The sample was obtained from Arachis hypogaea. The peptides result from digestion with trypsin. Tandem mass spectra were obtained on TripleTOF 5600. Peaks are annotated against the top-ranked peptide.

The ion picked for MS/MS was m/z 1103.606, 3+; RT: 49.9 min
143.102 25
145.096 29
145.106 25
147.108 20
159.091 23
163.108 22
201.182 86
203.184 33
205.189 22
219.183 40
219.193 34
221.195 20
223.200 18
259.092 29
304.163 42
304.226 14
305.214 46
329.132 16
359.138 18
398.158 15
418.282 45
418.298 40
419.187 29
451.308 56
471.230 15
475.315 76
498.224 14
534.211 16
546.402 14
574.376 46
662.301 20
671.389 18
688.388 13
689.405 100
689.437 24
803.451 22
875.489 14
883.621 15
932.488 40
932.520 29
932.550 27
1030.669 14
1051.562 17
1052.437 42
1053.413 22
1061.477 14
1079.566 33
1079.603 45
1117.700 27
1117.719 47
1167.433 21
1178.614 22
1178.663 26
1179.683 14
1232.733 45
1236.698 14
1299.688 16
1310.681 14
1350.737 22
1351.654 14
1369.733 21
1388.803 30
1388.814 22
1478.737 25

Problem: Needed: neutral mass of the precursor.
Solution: 3307.796 Da; that is (m/z − 1.00728) times 3.

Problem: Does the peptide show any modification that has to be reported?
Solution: Yes. Modification(s): an iTRAQ 8-plex tag on the N-terminus, an iTRAQ 8-plex tag on K21 and an iTRAQ 8-plex tag on K22.

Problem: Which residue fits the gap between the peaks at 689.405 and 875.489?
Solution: Peak-to-peak difference 186.084; matches tryptophan (W), residue mass 186.079.

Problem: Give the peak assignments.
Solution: imm(W) (159.091), internal GFV (304.163), b1 (418.298), internal FVGD (419.187), y1 (451.308), b2 (475.315), a3 (546.402), b3 (574.376), b4-H2O (671.389), b4 (689.405), b5 (875.489), y2 (883.621), b6 (932.520), y3 (1030.669), b7 (1079.566), y4 (1117.719), b8 (1178.663), y5 (1232.733), y18^2 (1310.681), y7 (1388.814), b11 (1478.737)

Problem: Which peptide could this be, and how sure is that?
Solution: [+304.2054]-LGVDWGFVGDQLEAEGVDSFK[+304.2054]K[+304.2054]
Probability correct: 99%